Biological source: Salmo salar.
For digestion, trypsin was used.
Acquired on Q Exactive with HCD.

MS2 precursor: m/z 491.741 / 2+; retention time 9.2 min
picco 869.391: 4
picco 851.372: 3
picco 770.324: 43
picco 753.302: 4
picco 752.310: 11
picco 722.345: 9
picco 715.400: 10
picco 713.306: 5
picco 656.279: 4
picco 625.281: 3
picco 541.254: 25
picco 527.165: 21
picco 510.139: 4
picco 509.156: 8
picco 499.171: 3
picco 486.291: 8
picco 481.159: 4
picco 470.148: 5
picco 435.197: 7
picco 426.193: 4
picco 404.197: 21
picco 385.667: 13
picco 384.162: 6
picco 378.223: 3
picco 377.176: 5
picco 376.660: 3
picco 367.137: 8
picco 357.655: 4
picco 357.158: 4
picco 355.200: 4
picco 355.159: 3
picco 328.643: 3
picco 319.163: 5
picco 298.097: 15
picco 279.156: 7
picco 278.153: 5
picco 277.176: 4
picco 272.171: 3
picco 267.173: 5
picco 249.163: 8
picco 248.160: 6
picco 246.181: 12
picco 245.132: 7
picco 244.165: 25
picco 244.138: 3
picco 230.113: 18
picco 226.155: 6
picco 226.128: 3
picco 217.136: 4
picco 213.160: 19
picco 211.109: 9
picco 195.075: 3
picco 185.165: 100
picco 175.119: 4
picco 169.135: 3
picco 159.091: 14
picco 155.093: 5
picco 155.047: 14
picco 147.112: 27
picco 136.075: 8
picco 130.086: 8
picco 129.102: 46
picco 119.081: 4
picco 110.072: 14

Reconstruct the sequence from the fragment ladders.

The precursor at m/z 491.741, charge 2+, has a neutral mass of 981.467 Da.

y ladder, starting at 19.018 for water plus a proton, read from the C-terminus:
y1 147.112: +128.094 = K
y2 244.165: +97.053 = P
y3 404.197: +160.032 = C(+57.02)
y4 541.254: +137.057 = H
y5 656.279: +115.025 = a gap consistent with D
y6 713.306: +57.027 = G
y7 770.324: +57.018 = G
y8 869.391: +99.067 = V
The whole peptide (MH+) lies 113.08 above the last y ion, matching L/I

So far the sequence reads LVGG[115.025]HC[+57.0215]PK, with masses in place of the unread parts. L = Leu or Ile.

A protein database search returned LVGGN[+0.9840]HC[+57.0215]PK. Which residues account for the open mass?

The gap of 115.025 is N[+0.9840], calculated 115.027.
Total: 981.470 Da calculated, 981.467 Da from the precursor.

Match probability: 0.99
Ions assigned: immonium H 110.072, y1-18 129.102, y1-17 130.086, y1 147.112, a2 185.165, b2 213.160, y2-18 226.155, y2 244.165, internal HC[+57.0215] 298.097, y5^2 328.643, y6^2 357.158, internal GGN[+0.9840]H 367.137, y7^2 385.667, y3 404.197, y8^2 435.197, internal GN[+0.9840]HC[+57.0215] 470.148, y4 541.254, y5 656.279, y6 713.306, y7-17 753.302, y7 770.324, y8 869.391